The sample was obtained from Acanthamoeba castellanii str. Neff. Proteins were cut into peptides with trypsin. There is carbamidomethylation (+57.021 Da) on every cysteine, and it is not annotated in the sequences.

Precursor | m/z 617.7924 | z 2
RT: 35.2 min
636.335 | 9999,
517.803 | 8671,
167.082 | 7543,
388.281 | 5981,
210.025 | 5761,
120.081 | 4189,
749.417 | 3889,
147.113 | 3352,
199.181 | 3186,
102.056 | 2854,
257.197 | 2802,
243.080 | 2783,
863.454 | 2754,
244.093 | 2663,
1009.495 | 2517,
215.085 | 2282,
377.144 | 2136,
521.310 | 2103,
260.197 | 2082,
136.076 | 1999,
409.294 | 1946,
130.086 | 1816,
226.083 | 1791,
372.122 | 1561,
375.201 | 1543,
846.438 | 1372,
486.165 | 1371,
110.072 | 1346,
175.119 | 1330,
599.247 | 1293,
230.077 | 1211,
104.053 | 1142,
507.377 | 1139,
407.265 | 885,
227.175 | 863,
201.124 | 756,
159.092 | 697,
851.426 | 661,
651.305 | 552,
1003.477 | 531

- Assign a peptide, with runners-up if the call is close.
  {"[Gln->pyro-Glu]-QMENIDNFLK": "high"}

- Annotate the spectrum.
  102.06 imm E, 104.05 imm M, 120.08 imm F, 130.09 y1-NH3, 147.11 y1, 215.09 a2, 226.08 int. EN-H2O, 230.08 int. DN, 243.08 b2, 244.09 int. EN, 260.20 y2, 372.12 b3, 375.20 int. NFL, 377.14 int. DNF, 407.27 y3, 486.17 b4, 521.31 y4, 599.25 b5, 636.34 y5, 749.42 y6, 846.44 y7-NH3, 863.45 y7

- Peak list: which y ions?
  y1, y2, y3, y4, y5, y6 and y7.